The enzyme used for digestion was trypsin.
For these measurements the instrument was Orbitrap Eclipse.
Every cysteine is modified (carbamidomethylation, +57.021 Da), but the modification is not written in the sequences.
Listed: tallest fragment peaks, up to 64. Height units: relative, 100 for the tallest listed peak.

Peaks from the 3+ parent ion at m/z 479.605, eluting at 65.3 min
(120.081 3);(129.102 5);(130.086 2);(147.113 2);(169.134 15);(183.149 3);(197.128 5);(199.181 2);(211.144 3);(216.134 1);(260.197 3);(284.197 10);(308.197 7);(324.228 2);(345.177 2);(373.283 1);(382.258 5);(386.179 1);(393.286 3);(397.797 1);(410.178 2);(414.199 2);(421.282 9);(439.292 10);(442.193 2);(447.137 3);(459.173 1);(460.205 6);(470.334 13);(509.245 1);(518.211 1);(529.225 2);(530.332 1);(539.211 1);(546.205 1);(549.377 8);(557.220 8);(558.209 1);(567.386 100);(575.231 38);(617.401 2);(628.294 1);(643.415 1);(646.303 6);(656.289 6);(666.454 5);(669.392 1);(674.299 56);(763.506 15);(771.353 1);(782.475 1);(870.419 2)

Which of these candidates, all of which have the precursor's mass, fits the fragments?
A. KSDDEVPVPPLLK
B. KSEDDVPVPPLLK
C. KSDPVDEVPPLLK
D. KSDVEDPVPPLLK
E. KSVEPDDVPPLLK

Answer: B

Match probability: 99%
Interpreted peaks:
y1-H2O+: 129.102
y1-NH3+: 130.086
y1+: 147.113
internal-VP-CO: 169.134
internal-PL-CO: 183.149
internal-VP: 197.128
internal-PL: 211.144
b2+: 216.134
y2+: 260.197
y5++: 284.197
internal-PPL: 308.197
internal-PLL: 324.228
b3+: 345.177
y3+: 373.283
y7++: 382.258
b7++: 386.179
internal-PPLL: 421.282
b4-H2O+: 442.193
internal-SEDD: 447.137
internal-EDDV: 459.173
b4+: 460.205
y4+: 470.334
b5-H2O+: 557.220
b5-NH3+: 558.209
y5+: 567.386
b5+: 575.231
internal-PVPPLL: 617.401
a6+: 646.303
b6-H2O+: 656.289
y6+: 666.454
b6+: 674.299
y7+: 763.506
b7+: 771.353
b8+: 870.419